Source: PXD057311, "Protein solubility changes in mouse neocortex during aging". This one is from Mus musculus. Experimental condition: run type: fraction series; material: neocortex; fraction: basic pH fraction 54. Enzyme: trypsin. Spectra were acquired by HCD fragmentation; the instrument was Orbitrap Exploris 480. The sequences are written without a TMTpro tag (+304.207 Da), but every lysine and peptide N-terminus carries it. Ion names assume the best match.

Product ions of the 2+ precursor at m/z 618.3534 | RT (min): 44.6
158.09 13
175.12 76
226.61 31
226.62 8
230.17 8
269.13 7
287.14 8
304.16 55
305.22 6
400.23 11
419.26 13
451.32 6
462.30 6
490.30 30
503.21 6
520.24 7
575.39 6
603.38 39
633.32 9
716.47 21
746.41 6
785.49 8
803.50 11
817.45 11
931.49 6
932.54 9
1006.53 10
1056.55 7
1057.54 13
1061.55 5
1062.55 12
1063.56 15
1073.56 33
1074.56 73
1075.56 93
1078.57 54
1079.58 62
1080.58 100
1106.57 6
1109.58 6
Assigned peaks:
y1	175.12
y2	304.16
b3	603.38
b2	490.30
b4	716.47
b1	419.26
y1-NH3	158.09
b5	803.50
y7	817.45
b6	932.54
y5	633.32
b5-H2O	785.49
y2-NH3	287.14
y4	520.24
y6	746.41
cleaved tag	305.22
y4-NH3	503.21
a2	462.30
a3	575.39
Best hit: NALLSEER
Assignment confidence: secure
Modified residues: only the fixed ones; From protein: Janus kinase and microtubule-interacting protein 3 (Jakmip3, Q5DTN8); Protein positions: 313-320; Observed mass: 1234.692 Da; Residues whose order the peaks leave open: none